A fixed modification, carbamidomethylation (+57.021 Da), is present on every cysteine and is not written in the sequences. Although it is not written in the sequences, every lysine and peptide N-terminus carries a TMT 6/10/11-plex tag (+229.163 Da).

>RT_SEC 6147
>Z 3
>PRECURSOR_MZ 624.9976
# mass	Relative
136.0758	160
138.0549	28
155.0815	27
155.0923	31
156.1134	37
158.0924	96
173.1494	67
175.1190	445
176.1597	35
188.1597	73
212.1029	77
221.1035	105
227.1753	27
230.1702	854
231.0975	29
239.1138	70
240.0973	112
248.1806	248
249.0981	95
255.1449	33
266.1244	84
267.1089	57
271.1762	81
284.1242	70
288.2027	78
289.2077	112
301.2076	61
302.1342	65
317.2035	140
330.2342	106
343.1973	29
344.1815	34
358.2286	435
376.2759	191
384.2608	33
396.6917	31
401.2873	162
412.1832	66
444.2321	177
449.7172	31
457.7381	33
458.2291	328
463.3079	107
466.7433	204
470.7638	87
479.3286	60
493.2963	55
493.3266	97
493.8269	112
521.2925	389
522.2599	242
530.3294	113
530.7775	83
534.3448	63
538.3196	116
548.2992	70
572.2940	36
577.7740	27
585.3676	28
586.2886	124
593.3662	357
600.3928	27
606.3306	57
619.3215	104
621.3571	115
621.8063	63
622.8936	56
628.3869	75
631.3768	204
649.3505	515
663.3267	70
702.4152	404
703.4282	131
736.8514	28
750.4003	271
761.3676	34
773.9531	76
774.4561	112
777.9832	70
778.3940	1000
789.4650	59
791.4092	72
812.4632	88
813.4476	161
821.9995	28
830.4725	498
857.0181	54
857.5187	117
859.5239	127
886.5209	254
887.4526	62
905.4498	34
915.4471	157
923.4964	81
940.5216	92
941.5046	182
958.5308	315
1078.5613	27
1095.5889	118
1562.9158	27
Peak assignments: [(136.0758, "imm Y"), (158.0924, "y1-NH3+"), (175.1190, "y1+"), (227.1753, "internal-LL"), (230.1702, "cleaved tag"), (231.0975, "internal-TE"), (239.1138, "internal-EH-CO"), (249.0981, "internal-EH-H2O"), (266.1244, "internal-HQ"), (267.1089, "internal-EH"), (271.1762, "y2-NH3+"), (284.1242, "internal-ATE-H2O"), (288.2027, "y2+"), (302.1342, "internal-ATE"), (330.2342, "a1+"), (343.1973, "y6-NH3++"), (344.1815, "internal-TEL"), (358.2286, "b1+"), (384.2608, "y3-NH3+"), (401.2873, "y3+"), (449.7172, "b5-NH3++"), (458.2291, "b5++"), (470.7638, "y8-H2O++"), (493.2963, "a2+"), (521.2925, "b2+"), (522.2599, "b6++"), (530.3294, "y4+"), (548.2992, "y9++"), (577.7740, "b7-NH3++"), (586.2886, "b7++"), (619.3215, "parent-NH3+++"), (621.3571, "a3+"), (621.8063, "b8++"), (631.3768, "y5+"), (649.3505, "b3+"), (663.3267, "b9-H2O++"), (702.4152, "y6+"), (736.8514, "b10++"), (750.4003, "a4+"), (761.3676, "b4-NH3+"), (778.3940, "b4+"), (812.4632, "y7-H2O+"), (813.4476, "y7-NH3+"), (830.4725, "y7+"), (887.4526, "a5+"), (915.4471, "b5+"), (940.5216, "y8-H2O+"), (941.5046, "y8-NH3+"), (958.5308, "y8+"), (1078.5613, "y9-NH3+"), (1095.5889, "y9+")]
Likeliest peptide: QYQEHQQATELLR (99%)
Elemental formula: C78[13C]4H130N23[15N]O26 | Calculated monoisotopic mass: 1871.9693 Da | Bond coverage: 12 of 12 | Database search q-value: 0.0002 | From protein: A-kinase anchor protein 9 (AKAP9, Q99996) | Protein positions: 1597-1609 | Neutral mass: 1871.971 Da

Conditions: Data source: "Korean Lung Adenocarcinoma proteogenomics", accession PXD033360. Taxonomy: Homo sapiens. Recorded for this sample: material: lung tissue; clinical group: never-smoker lung adenocarcinoma without EGFR or ALK alteration; extract: tryptic peptides, high-pH reversed-phase fraction, global proteome; fraction: 21. Digest: trypsin. The measurements used Q Exactive as the mass spectrometer and HCD for fragmentation.